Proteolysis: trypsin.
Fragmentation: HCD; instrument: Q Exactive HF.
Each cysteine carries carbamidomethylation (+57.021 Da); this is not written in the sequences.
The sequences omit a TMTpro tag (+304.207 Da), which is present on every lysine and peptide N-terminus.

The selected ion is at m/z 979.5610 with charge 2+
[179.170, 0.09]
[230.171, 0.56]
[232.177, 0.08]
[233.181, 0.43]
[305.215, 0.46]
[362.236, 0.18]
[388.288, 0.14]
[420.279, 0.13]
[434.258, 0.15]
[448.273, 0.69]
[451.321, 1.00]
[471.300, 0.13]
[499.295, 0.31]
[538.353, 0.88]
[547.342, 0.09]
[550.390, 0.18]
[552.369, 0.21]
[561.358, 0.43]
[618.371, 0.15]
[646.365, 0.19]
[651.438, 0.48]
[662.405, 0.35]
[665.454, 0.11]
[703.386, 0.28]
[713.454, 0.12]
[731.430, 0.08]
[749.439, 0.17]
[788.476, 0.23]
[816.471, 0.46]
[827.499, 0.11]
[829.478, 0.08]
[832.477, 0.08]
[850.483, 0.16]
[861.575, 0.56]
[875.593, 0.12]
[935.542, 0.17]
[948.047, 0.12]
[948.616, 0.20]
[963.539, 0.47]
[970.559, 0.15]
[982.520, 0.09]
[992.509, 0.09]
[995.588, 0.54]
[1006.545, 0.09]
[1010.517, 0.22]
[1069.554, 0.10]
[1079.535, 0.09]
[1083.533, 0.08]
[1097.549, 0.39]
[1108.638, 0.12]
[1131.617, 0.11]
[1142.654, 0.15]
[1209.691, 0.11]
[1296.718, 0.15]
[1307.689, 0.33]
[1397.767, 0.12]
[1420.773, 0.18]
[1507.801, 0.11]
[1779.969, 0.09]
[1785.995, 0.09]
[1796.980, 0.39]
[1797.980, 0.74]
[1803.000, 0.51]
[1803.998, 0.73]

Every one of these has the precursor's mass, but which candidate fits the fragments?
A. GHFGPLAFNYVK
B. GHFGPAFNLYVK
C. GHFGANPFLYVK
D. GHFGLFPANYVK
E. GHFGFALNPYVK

Option D. b and y ions matched to peaks: 10 for A, 8 for B, 8 for C, 13 for D and 8 for E.

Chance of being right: 99%
Fragment annotation:
- 451.321: y1
- 550.390: y2
- 713.454: y3
- 827.499: y4
- 995.588: y6
- 1142.654: y7
- 362.236: b1
- 499.295: b2
- 646.365: b3
- 703.386: b4
- 816.471: b5
- 963.539: b6
- 1507.801: b11
- 471.300: a2
- 618.371: a3
- 788.476: a5
- 935.542: a6
- 970.559: precursor-H2O^2
- 305.215: intact tag